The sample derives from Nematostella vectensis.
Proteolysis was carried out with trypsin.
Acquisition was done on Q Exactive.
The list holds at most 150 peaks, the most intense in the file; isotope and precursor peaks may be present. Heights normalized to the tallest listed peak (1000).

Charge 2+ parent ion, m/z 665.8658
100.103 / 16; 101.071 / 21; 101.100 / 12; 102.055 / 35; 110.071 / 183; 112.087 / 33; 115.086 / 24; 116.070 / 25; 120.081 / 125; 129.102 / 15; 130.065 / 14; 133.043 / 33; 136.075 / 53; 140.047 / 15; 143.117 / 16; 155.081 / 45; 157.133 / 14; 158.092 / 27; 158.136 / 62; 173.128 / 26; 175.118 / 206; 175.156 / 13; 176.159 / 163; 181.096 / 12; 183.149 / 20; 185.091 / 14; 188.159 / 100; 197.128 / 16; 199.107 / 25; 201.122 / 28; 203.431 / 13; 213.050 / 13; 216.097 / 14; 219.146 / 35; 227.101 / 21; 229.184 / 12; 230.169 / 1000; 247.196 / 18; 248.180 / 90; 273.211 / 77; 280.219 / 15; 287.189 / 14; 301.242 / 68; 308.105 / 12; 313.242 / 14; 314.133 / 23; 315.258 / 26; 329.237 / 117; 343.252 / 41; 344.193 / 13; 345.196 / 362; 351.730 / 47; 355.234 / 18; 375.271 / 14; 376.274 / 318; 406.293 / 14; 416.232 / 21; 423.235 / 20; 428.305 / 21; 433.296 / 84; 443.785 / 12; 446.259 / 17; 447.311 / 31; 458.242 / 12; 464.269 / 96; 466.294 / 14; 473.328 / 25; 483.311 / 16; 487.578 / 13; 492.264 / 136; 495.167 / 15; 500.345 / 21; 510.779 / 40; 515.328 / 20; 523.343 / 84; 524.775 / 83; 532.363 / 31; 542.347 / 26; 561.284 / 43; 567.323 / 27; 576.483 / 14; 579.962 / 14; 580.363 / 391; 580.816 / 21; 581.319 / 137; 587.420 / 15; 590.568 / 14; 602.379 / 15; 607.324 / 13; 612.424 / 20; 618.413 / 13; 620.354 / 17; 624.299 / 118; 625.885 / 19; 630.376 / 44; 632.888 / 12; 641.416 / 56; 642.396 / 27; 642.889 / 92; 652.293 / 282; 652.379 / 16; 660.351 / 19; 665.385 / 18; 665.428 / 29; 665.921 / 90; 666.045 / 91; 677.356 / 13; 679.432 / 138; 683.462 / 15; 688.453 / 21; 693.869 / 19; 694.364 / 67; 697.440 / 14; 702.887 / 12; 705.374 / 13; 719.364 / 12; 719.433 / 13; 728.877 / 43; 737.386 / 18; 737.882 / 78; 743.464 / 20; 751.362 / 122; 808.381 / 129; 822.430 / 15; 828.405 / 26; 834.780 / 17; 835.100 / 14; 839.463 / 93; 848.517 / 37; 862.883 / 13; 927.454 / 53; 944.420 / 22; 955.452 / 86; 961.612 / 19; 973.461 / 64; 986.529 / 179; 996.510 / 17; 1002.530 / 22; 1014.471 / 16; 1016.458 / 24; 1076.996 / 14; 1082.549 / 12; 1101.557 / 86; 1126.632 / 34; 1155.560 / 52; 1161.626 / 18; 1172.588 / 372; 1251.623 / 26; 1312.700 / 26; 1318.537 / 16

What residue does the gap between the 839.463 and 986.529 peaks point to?
Here the gap is 147.066, a match for phenylalanine (F) with its residue mass of 147.068.

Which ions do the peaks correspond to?
120.081 [imm F]; 133.043 [imm C(cam)]; 230.169 [tag ion]; 345.196 [b1]; 376.274 [y1]; 464.269 [a2]; 492.264 [b2]; 523.343 [y2]; 580.363 [y3]; 624.299 [a3]; 652.293 [b3]; 679.432 [y4]; 751.362 [b4]; 808.381 [b5]; 822.430 [y5-NH3]; 839.463 [y5]; 927.454 [a6]; 955.452 [b6]; 986.529 [y6]

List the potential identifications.
[+229.1629]-DFC[+57.0215]VGFK[+229.1629] (confidence 99%)

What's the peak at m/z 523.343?
m/z 523.343 is y2: the last 2 residues (FK), charge 1+.

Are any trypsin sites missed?
There are none.

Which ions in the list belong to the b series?
b1, b2, b3, b4, b5 and b6.